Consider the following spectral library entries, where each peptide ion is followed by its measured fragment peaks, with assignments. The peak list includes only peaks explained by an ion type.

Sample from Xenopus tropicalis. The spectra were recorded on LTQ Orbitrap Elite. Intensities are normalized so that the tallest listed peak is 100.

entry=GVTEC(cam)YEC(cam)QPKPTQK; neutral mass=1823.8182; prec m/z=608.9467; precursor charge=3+
mass/charge,Relative,annotation
129.102,100.0,a2
130.085,11.8,y1-NH3
133.042,14.7,C(cam) immonium
136.075,12.6,Y immonium
147.112,10.6,y1
157.097,20.1,b2
203.102,21.1,internal TE-CO
213.086,2.8,internal TE-H2O
226.154,14.1,internal PK
231.096,18.3,internal TE
240.133,11.9,b3-H2O
258.144,12.6,b3
272.069,4.8,internal EC(cam)-H2O
275.170,3.4,y2
289.095,3.8,internal C(cam)Q
290.078,3.8,internal EC(cam)
293.111,5.2,internal YE
296.106,18.8,internal C(cam)Y-CO
324.101,5.2,internal C(cam)Y
327.166,3.1,internal PTQ
391.126,3.7,internal TEC(cam)
435.136,2.5,internal EC(cam)Y-H2O
453.142,17.8,internal EC(cam)Y
455.261,5.9,y4-H2O
473.271,42.2,y4
493.757,2.7,y8²⁺
549.274,2.6,y9-H2O²⁺
552.307,3.4,internal PKPTQ
558.278,2.6,y9²⁺
581.205,2.5,internal YEC(cam)Q
601.364,4.6,y5
639.809,12.9,y10²⁺
698.417,44.1,y6
719.823,17.9,y11²⁺
809.451,4.8,y7-NH3
834.867,4.5,y13²⁺
835.380,3.1,y13²⁺ iso1
986.508,19.3,y8
1115.550,13.1,y9
1278.624,9.8,y10
Match confidence: very strong

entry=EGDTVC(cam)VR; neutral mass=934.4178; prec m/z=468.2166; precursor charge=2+
mass/charge,Relative,annotation
72.081,17.1,V immonium
74.061,8.8,T immonium
84.045,15.8,E-H2O immonium
88.040,14.4,D immonium
102.055,14.1,a1
112.087,1.4,R-NH3 immonium
133.043,2.6,C(cam) immonium
158.092,2.4,y1-NH3
159.076,1.4,a2
169.060,15.9,b2-H2O
173.055,1.2,internal GD
173.128,7.2,internal TV-CO
175.119,28.4,y1
183.112,1.6,internal TV-H2O
187.070,1.2,b2
189.087,10.0,internal DT-CO
199.071,4.6,internal DT-H2O
201.123,3.3,internal TV
217.082,6.8,internal DT
232.111,4.7,internal VC(cam)-CO
257.161,1.3,y2-NH3
260.106,4.4,internal VC(cam)
274.105,1.1,a3
274.187,15.8,y2
284.087,10.8,b3-H2O
385.134,20.4,b4-H2O
417.190,6.5,y3-NH3
434.217,100.0,y3
533.285,44.9,y4
634.333,20.4,y5
749.355,9.2,y6
806.383,6.6,y7
Match confidence: very strong

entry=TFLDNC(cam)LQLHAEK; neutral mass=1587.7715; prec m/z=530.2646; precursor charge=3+
mass/charge,Relative,annotation
110.071,4.6,H immonium
120.081,31.2,F immonium
129.102,6.5,y1-H2O
130.086,6.8,y1-NH3
133.043,5.1,C(cam) immonium
147.112,10.0,y1
201.122,3.5,internal LD-CO
209.103,5.1,internal HA
221.128,100.0,a2
229.118,6.1,internal LD
230.077,3.9,internal DN
233.163,6.5,internal FL-CO
249.122,18.4,b2
251.150,3.2,internal LH
258.144,4.6,y2-H2O
261.160,2.2,internal FL
275.080,3.6,internal NC(cam)
276.155,3.5,y2
320.134,2.7,internal HAE-H2O
322.184,1.1,internal LHA
338.146,1.2,internal HAE
343.161,3.4,internal LDN
347.191,13.4,y3
379.207,2.3,internal QLH
390.106,5.3,internal DNC(cam)
402.181,1.2,internal C(cam)LQ
466.240,2.5,y4-H2O
484.252,16.6,y4
499.759,2.4,y8²⁺
503.187,4.0,internal LDNC(cam)
556.778,2.5,y9²⁺
597.336,13.0,y5
605.779,1.3,y10-NH3²⁺
614.292,2.4,y10²⁺
707.381,3.2,y6-H2O
708.368,6.7,y6-NH3
725.393,11.2,y6
838.478,12.8,y7
981.478,1.2,y8-NH3
998.504,5.3,y8
1112.548,3.4,y9
1227.569,4.0,y10
Match confidence: very strong

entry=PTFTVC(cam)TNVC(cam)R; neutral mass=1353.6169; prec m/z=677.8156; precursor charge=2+
mass/charge,Relative,annotation
120.081,26.5,F immonium
133.043,3.1,C(cam) immonium
158.092,1.6,y1-NH3
171.112,49.8,a2
175.118,16.8,y1
181.097,51.3,b2-H2O
199.107,52.7,b2
201.123,2.9,internal TV
221.128,17.2,internal TF-CO
231.112,9.1,internal TF-H2O
249.123,15.5,internal TF
260.106,23.0,internal VC(cam)
318.123,2.4,y2-NH3
318.182,1.8,a3
328.165,26.9,b3-H2O
332.159,3.6,internal TFT-H2O
335.148,12.2,y2
346.174,11.6,b3
350.170,3.6,internal TFT
361.156,2.6,internal TVC(cam)
376.127,1.8,internal C(cam)TN
419.228,2.8,a4
429.211,22.2,b4-H2O
434.219,4.0,y3
447.224,12.1,b4
475.196,2.7,internal VC(cam)TN
528.281,7.5,b5-H2O
546.287,2.4,b5
548.260,13.9,y4
649.305,25.6,y5
668.809,3.0,precursor-H2O²⁺
792.310,7.0,y6-NH3
809.338,100.0,y6
891.378,2.3,y7-NH3
908.406,61.8,y7
991.437,2.1,y8-H2O
1009.455,77.9,y8
1156.524,69.5,y9
1257.571,40.9,y10
Match confidence: very strong

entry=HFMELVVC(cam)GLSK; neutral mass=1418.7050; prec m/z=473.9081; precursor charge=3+
mass/charge,Relative,annotation
102.055,31.1,E immonium
110.071,33.4,H immonium
120.081,100.0,F immonium
129.102,57.0,y1-H2O
130.086,22.3,y1-NH3
133.043,6.9,C(cam) immonium
147.113,30.9,y1
218.058,7.6,internal C(cam)G
234.145,28.3,y2
257.138,7.5,a2
285.134,25.7,b2
317.129,6.1,internal VC(cam)G
398.166,9.8,b3-H2O
404.249,24.3,y4
416.177,7.8,b3
418.175,8.2,internal C(cam)GLS
545.216,33.8,b4
564.278,38.7,y5
630.296,6.9,a5
658.299,27.2,b5
663.347,40.2,y6
Match confidence: very strong

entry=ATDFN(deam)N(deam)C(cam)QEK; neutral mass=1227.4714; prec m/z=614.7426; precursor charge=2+
mass/charge,Relative,annotation
88.040,2.8,D immonium
101.071,2.6,Q immonium
102.055,2.5,E immonium
120.080,45.3,F immonium
129.102,25.6,y1-H2O
130.085,14.2,y1-NH3
133.042,2.1,C(cam) immonium
145.097,100.0,a2
147.112,21.7,y1
155.081,55.8,b2-H2O
173.092,61.6,b2
189.087,16.5,internal TD-CO
199.070,11.3,internal TD-H2O
217.080,20.3,internal TD
231.061,1.8,internal N(deam)N(deam)
235.107,50.0,internal DF-CO
240.097,2.1,internal QE-H2O
258.108,5.0,internal QE
258.144,9.2,y2-H2O
263.102,15.1,internal DF
270.107,61.6,b3-H2O
276.063,1.5,internal N(deam)C(cam)
276.154,16.3,y2
288.118,29.7,b3
289.095,10.2,internal C(cam)Q
378.127,10.4,internal DFN(deam)
386.200,13.7,y3-H2O
387.186,16.0,y3-NH3
391.091,8.1,internal N(deam)N(deam)C(cam)
404.121,1.7,internal N(deam)C(cam)Q
404.213,9.2,y3
418.138,7.3,internal C(cam)QE
471.188,1.5,y7²⁺
493.154,2.9,internal DFN(deam)N(deam)
519.147,2.0,internal N(deam)N(deam)C(cam)Q
533.168,2.3,internal N(deam)C(cam)QE
547.215,3.3,y4-NH3
564.242,48.3,y4
570.219,1.6,y9-H2O²⁺
662.244,6.4,y5-NH3
679.270,49.0,y5
776.283,8.0,y6-H2O
777.263,8.3,y6-NH3
794.295,91.3,y6
924.333,2.9,y7-NH3
941.364,80.7,y7
1056.391,81.8,y8
1139.420,2.0,y9-H2O
Match confidence: very strong